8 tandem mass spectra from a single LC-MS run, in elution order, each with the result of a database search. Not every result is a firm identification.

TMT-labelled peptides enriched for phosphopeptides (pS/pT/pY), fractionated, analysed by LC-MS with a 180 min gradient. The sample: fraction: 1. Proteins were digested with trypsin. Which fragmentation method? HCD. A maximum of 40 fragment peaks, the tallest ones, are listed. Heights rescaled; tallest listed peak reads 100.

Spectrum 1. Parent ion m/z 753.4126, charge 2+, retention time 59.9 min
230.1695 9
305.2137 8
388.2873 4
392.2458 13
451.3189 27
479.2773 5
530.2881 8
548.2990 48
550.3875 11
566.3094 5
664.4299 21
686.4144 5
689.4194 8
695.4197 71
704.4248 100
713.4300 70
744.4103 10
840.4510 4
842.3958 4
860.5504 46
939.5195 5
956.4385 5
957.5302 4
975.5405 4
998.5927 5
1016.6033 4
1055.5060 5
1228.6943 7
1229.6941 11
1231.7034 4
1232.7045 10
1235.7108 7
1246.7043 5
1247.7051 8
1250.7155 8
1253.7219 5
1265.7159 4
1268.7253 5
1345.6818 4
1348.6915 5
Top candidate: (tmtpro)-SSS(ph)PVNVK(tmtpro) (almost certain)
Marked peaks: whole tag at 305.2137, b1 at 392.2458, y1 at 451.3189, b2 at 479.2773, b3-H3PO4 at 548.2990, y2 at 550.3875, y3 at 664.4299, precursor-H3PO4^2 at 704.4248, precursor-H2O^2 at 744.4103, b5 at 842.3958, y5 at 860.5504, b6 at 956.4385, b7-H3PO4 at 957.5302, y7-H3PO4 at 1016.6033, b7 at 1055.5060

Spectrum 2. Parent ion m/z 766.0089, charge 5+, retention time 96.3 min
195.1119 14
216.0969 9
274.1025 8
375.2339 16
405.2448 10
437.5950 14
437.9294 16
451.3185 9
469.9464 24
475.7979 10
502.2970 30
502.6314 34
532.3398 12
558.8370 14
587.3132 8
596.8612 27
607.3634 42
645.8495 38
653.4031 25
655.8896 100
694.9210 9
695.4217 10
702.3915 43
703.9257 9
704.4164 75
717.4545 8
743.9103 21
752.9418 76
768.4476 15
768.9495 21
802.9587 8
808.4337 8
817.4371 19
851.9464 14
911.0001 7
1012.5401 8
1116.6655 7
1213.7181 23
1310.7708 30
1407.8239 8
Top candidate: (tmtpro)-S(ph)K(tmtpro)GSLEITESQSADAEPPPPPK(tmtpro)PDLSR (about even); else (tmtpro)-SK(tmtpro)GS(ph)LEITESQSADAEPPPPPK(tmtpro)PDLSR (about even)
Marked peaks, assuming the first: internal PP at 195.1119, internal SQ at 216.0969, internal SAD at 274.1025, y3 at 375.2339, y8^3 at 405.2448, y9^3 at 437.5950, y9^3 iso1 at 437.9294, y10^3 at 469.9464, b4-H3PO4^2 at 475.7979, y11^3 at 502.2970, y11^3 iso1 at 502.6314, b5-H3PO4^2 at 532.3398, y7^2 at 558.8370, y5 at 587.3132, b6-H3PO4^2 at 596.8612, y8^2 at 607.3634, b6^2 at 645.8495, b7-H3PO4^2 at 653.4031, y9^2 at 655.8896, b7^2 at 702.3915, b8-H3PO4^2 at 703.9257, y10^2 at 704.4164, b8-H2O^2 at 743.9103, y11^2 at 752.9418, b9-H3PO4^2 at 768.4476, b9-H3PO4^2 iso1 at 768.9495, b9-H2O^2 at 808.4337, b9^2 at 817.4371, b10-H2O^2 at 851.9464, b14-H3PO4^2 at 1012.5401, y7 at 1116.6655, y8 at 1213.7181, y9 at 1310.7708, y10 at 1407.8239

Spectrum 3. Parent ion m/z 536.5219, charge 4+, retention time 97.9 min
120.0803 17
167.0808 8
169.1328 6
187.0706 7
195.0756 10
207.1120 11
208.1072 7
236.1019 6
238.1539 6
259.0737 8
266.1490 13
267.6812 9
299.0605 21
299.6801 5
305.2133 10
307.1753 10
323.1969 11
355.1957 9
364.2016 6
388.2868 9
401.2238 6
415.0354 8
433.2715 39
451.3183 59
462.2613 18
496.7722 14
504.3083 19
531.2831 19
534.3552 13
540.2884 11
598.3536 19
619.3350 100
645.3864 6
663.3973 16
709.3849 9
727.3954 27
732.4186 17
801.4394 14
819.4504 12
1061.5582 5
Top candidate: (tmtpro)-QADLSFSS(ph)PVEM(ox)K(tmtpro) (highly likely)
Marked peaks: imm F at 120.0803, internal AD at 187.0706, y2-CH4SO^2 at 267.6812, y2^2 at 299.6801, whole tag at 305.2133, y3-H2O^2 at 355.1957, y3^2 at 364.2016, b1 at 433.2715, y1 at 451.3183, y5^2 at 462.2613, y6-H3PO4^2 at 496.7722, b2 at 504.3083, y2-CH4SO at 534.3552, y7-H3PO4^2 at 540.2884, y2 at 598.3536, b3 at 619.3350, y3-CH4SO at 663.3973, y3-H2O at 709.3849, y3 at 727.3954, b4 at 732.4186, b5-H2O at 801.4394, b5 at 819.4504

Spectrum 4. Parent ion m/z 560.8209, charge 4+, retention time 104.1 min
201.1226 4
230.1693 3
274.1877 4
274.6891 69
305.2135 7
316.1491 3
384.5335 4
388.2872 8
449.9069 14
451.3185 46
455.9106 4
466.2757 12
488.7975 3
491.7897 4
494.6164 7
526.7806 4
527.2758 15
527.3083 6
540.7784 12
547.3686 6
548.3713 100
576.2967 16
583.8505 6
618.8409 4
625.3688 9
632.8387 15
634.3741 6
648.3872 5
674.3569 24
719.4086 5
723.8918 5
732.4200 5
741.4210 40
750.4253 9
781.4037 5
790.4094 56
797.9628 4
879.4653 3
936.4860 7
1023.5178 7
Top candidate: (tmtpro)-TRTS(ph)LHALTVDLPK(tmtpro) (more likely than not); else (tmtpro)-TRT(ph)SLHALTVDLPK(tmtpro) (less likely); else (tmtpro)-T(ph)RTSLHALTVDLPK(tmtpro) (less likely)
Marked peaks, assuming the first: internal TV at 201.1226, y2^2 at 274.6891, whole tag at 305.2135, internal TVD at 316.1491, b7^3 at 384.5335, y1 at 451.3185, b9^3 at 455.9106, y6^2 at 488.7975, b6-H3PO4^2 at 491.7897, b11^3 at 527.2758, b7-H3PO4^2 at 527.3083, b6^2 at 540.7784, y2 at 548.3713, b7^2 at 576.2967, b8-H3PO4^2 at 583.8505, b8^2 at 632.8387, b9-H3PO4^2 at 634.3741, b9-H2O^2 at 674.3569, b10-H2O^2 at 723.8918, b11-H3PO4^2 at 741.4210, b11-H2O^2 at 781.4037, b11^2 at 790.4094, b12-H3PO4^2 at 797.9628

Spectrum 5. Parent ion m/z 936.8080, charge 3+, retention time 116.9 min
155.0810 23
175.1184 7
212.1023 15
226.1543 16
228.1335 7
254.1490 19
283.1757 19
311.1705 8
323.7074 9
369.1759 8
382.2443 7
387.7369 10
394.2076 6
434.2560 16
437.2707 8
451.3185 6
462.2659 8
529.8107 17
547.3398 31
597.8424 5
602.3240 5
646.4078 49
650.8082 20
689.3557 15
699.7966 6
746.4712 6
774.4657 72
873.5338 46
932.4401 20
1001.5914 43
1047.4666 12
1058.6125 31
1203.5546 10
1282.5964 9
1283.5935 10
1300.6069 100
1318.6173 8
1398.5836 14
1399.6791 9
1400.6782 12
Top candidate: (tmtpro)-ELVQVQGPGVVPGVDNESAS(ph)SSIR (more likely than not); else (tmtpro)-ELVQVQGPGVVPGVDNES(ph)ASSSIR (less likely)
Marked peaks, assuming the first: internal GP at 155.0810, y1 at 175.1184, internal GPG at 212.1023, internal VQ at 228.1335, internal PGV at 254.1490, internal GPGV at 311.1705, internal PGVD at 369.1759, b1 at 434.2560, y4 at 462.2659, b2 at 547.3398, y6-H3PO4 at 602.3240, b3 at 646.4078, y13-H3PO4^2 at 650.8082, y7-H3PO4 at 689.3557, y13^2 at 699.7966, a4 at 746.4712, b4 at 774.4657, b5 at 873.5338, y9-H3PO4 at 932.4401, b6 at 1001.5914, y10-H3PO4 at 1047.4666, b7 at 1058.6125, y12-H3PO4 at 1203.5546, y13-H3PO4 at 1300.6069, y13 at 1398.5836, y14-H3PO4 at 1399.6791, y14-H3PO4 iso1 at 1400.6782

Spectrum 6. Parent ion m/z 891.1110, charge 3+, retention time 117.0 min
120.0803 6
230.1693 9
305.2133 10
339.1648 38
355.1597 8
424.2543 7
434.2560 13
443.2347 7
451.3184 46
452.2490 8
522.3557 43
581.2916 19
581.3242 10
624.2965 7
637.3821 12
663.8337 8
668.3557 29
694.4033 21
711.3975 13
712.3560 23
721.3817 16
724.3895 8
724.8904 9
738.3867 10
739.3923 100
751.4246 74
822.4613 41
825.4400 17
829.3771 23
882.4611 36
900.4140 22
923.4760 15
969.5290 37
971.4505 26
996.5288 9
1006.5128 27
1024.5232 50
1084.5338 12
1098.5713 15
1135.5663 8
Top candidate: (tmtpro)-EFSAPSTPTGT(ph)LEFAGGDAK(tmtpro) (about even); else (tmtpro)-EFSAPSTPT(ph)GTLEFAGGDAK(tmtpro) (about even); else (tmtpro)-EFSAPST(ph)PTGTLEFAGGDAK(tmtpro) (less likely)
Marked peaks, assuming the first: imm F at 120.0803, whole tag at 305.2133, b1 at 434.2560, y1 at 451.3184, y2 at 522.3557, b2 at 581.3242, y3 at 637.3821, b3 at 668.3557, y4 at 694.4033, a4 at 711.3975, b4-H2O at 721.3817, b4 at 739.3923, y5 at 751.4246, y6 at 822.4613, b6 at 923.4760, y7 at 969.5290, a7 at 996.5288, b7-H2O at 1006.5128, b7 at 1024.5232, y8 at 1098.5713

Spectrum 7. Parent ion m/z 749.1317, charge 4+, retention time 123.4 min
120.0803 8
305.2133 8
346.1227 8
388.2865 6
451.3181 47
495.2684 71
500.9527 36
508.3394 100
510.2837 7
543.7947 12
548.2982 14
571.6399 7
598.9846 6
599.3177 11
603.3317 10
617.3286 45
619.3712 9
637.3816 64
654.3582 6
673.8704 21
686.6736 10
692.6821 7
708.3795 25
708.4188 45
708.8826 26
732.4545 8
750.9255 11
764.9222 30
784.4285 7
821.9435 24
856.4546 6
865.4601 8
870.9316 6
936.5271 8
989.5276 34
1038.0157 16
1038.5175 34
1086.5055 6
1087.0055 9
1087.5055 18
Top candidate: (tmtpro)-RPAASSDPFLS(ph)LNSTEDLAEGK(tmtpro) (almost certain)
Marked peaks: imm F at 120.0803, whole tag at 305.2133, internal TED at 346.1227, y1 at 451.3181, b7^2 at 495.2684, y2 at 508.3394, b8^2 at 543.7947, b9^2 at 617.3286, y3-H2O at 619.3712, y3 at 637.3816, b10^2 at 673.8704, b11-H3PO4^2 at 708.3795, y4 at 708.4188, b11-H3PO4^2 iso1 at 708.8826, b12-H3PO4^2 at 764.9222, b13-H3PO4^2 at 821.9435, b14-H3PO4^2 at 865.4601, b13^2 at 870.9316, y6 at 936.5271, b7 at 989.5276, b17-H3PO4^2 at 1038.0157, b17-H3PO4^2 iso1 at 1038.5175, b17^2 at 1087.0055, b17^2 iso1 at 1087.5055

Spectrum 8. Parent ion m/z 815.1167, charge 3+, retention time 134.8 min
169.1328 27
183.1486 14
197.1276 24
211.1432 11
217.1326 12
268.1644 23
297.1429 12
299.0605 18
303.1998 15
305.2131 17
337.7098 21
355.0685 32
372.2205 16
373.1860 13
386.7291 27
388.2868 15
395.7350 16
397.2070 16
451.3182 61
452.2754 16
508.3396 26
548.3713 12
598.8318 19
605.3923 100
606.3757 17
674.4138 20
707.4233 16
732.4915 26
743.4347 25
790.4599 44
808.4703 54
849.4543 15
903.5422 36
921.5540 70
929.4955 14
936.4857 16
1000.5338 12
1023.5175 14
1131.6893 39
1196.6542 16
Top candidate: (tmtpro)-STLTTLPLPVAEGSS(ph)PGK(tmtpro) (highly likely)
Marked peaks: internal PV-CO at 169.1328, internal LP-CO at 183.1486, internal PV at 197.1276, internal LP at 211.1432, internal PVA at 268.1644, y3^2 at 303.1998, whole tag at 305.2131, y4-H3PO4^2 at 337.7098, internal PVAE at 397.2070, y1 at 451.3182, y2 at 508.3396, y3 at 605.3923, b3 at 606.3757, y4-H3PO4 at 674.4138, b4 at 707.4233, b5-H2O at 790.4599, b5 at 808.4703, b6-H2O at 903.5422, b6 at 921.5540, b8 at 1131.6893